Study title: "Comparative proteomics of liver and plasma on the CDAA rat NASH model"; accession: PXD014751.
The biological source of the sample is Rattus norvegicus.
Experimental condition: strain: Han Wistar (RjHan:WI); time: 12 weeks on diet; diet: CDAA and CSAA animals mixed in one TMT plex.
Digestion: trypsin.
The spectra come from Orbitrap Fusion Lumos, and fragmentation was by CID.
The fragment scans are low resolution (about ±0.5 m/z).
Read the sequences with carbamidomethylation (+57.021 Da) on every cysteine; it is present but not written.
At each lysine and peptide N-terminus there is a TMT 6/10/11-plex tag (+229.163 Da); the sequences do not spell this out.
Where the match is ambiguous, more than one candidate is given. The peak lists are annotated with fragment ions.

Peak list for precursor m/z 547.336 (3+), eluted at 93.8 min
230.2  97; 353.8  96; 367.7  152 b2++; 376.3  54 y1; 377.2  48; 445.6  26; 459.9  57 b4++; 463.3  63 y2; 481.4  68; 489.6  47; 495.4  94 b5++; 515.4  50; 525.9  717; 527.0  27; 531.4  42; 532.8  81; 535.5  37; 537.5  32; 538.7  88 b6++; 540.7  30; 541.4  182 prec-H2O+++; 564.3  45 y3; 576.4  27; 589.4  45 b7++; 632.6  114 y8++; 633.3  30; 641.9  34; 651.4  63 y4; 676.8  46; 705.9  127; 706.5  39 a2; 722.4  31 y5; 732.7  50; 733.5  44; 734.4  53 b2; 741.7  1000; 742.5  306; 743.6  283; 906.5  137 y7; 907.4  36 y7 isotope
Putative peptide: FKPSASTSK (confidence 99%)
Modified residues: only the fixed ones | Formula: C66[13C]12H129N14[15N]3O20 | Cleavages seen: 7 of 8 | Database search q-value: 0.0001 | From protein: Electrogenic aspartate/glutamate antiporter SLC25A13, mitochondrial (Slc25a13, F1LZW6) | Neutral mass: 1638.986 Da | Peptide ends: one end was not made by the enzyme | Order not fixed by the main ion series: P3-S4